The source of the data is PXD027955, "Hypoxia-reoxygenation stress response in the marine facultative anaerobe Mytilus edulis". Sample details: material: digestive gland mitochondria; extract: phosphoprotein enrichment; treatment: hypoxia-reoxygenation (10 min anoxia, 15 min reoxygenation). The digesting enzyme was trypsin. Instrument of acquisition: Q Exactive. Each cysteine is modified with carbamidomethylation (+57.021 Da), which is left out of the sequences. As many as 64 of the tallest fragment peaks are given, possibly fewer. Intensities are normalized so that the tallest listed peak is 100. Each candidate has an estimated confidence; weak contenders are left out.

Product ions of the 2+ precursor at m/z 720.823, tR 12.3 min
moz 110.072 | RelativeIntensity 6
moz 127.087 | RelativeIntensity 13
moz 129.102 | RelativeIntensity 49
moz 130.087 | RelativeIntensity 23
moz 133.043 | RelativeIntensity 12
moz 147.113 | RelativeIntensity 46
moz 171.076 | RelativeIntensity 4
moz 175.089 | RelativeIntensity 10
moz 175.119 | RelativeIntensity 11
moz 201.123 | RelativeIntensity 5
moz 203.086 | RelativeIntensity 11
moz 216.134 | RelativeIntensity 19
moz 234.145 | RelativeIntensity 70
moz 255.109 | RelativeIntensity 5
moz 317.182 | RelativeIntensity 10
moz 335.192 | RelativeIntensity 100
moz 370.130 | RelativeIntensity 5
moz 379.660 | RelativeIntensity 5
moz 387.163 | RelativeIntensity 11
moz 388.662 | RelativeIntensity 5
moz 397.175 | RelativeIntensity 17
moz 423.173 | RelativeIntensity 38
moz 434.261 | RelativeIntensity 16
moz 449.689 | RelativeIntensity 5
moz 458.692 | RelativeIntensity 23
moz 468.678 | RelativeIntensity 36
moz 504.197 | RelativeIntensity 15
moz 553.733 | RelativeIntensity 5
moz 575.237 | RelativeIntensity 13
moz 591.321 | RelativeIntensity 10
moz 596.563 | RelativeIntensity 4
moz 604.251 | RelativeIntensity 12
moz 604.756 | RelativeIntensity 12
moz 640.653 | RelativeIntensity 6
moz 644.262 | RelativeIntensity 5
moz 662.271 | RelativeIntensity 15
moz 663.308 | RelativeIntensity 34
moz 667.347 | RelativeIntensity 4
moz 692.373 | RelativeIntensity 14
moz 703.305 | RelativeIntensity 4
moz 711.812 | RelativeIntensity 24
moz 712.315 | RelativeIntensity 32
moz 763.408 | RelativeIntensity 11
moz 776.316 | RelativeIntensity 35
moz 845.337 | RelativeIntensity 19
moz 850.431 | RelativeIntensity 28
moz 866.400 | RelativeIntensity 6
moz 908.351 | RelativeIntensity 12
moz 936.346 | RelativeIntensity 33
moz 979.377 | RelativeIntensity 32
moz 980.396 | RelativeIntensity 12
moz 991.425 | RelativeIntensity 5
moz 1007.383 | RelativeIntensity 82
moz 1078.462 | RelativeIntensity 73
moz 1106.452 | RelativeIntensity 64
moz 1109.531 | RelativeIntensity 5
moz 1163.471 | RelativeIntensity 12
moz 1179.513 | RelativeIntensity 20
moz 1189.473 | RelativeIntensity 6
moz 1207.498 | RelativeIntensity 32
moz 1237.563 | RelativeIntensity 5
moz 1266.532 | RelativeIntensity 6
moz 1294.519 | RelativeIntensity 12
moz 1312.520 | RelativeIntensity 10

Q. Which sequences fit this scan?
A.
- DRDSTSNCAVTSK (confidence 0.99)

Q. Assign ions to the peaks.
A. 129.102 = y1-H2O, 130.087 = y1-NH3, 133.043 = imm(C(cam)), 147.113 = y1, 201.123 = int(VT), 216.134 = y2-H2O, 234.145 = y2, 255.109 = b2-NH3, 317.182 = y3-H2O, 335.192 = y3, 379.660 = b7-H2O++, 387.163 = b3, 388.662 = b7++, 434.261 = y4, 468.678 = b8++, 504.197 = b9++, 553.733 = b10++, 575.237 = b5, 604.251 = b11++, 604.756 = b11++ 13C, 644.262 = b6-H2O, 662.271 = b6, 663.308 = y12++, 711.812 = prec-H2O++, 712.315 = prec-NH3++, 776.316 = b7, 866.400 = y8, 908.351 = a8, 936.346 = b8, 1007.383 = b9, 1078.462 = a10, 1106.452 = b10, 1207.498 = b11

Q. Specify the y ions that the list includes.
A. y1, y2, y3, y4, y8 and y12.